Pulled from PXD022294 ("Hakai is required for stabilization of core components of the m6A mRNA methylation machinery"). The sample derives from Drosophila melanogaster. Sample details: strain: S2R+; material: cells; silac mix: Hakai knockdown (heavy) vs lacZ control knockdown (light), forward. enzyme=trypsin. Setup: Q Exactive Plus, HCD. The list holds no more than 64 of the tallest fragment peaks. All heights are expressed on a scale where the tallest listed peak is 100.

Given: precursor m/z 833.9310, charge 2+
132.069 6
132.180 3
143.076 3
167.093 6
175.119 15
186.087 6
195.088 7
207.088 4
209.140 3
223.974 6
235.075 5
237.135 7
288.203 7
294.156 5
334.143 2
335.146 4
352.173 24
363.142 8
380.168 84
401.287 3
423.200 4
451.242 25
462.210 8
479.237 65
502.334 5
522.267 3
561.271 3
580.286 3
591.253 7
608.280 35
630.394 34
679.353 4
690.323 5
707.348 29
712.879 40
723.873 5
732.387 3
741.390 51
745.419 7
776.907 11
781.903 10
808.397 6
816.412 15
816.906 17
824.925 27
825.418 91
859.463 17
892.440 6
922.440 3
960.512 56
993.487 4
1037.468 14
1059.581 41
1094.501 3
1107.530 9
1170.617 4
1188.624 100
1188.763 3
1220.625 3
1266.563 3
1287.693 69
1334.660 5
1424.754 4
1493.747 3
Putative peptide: NAGHVEVTNDGATILR
Certainty: very strong, 99%
Modifications: none
Theoretical neutral mass: 1665.8434 Da
Precursor error: +2.4 ppm
Share of listed intensity explained: 88%
Cleavages seen: 14 of 15
From protein: T-complex protein 1 subunit beta (CCT2, Q9W392)
Neutral mass: 1665.847 Da
Labelled peaks:
132.069 6 ?
132.180 3 ?
143.076 3 ?
167.093 6 GH-CO internal
175.119 15 y(1)
186.087 6 b(2)
195.088 7 GH internal
207.088 4 ?
209.140 3 HV-CO internal
223.974 6 ?
235.075 5 ?
237.135 7 HV internal
288.203 7 y(2)
294.156 5 GHV internal
334.143 2 ?
335.146 4 ?
352.173 24 a(4)
363.142 8 b(4)-NH3
380.168 84 b(4)
401.287 3 y(3)
423.200 4 GHVE internal
451.242 25 a(5)
462.210 8 b(5)-NH3
479.237 65 b(5)
502.334 5 y(4)
522.267 3 ?
561.271 3 ?
580.286 3 a(6)
591.253 7 b(6)-NH3
608.280 35 b(6)
630.394 34 y(6)
679.353 4 a(7)
690.323 5 ?
707.348 29 b(7)
712.879 40 y(13)++
723.873 5 ?
732.387 3 y(14)-H2O++
741.390 51 y(14)++
745.419 7 y(7)
776.907 11 y(15)++
781.903 10 ?
808.397 6 b(8)
816.412 15 ?
816.906 17 ?
824.925 27 parent-H2O++
825.418 91 parent-NH3++
859.463 17 y(8)
892.440 6 ?
922.440 3 b(9)
960.512 56 y(9)
993.487 4 ?
1037.468 14 b(10)
1059.581 41 y(10)
1094.501 3 ?
1107.530 9 ?
1170.617 4 y(11)-H2O
1188.624 100 y(11)
1188.763 3 ?
1220.625 3 ?
1266.563 3 b(13)
1287.693 69 y(12)
1334.660 5 ?
1424.754 4 y(13)
1493.747 3 ?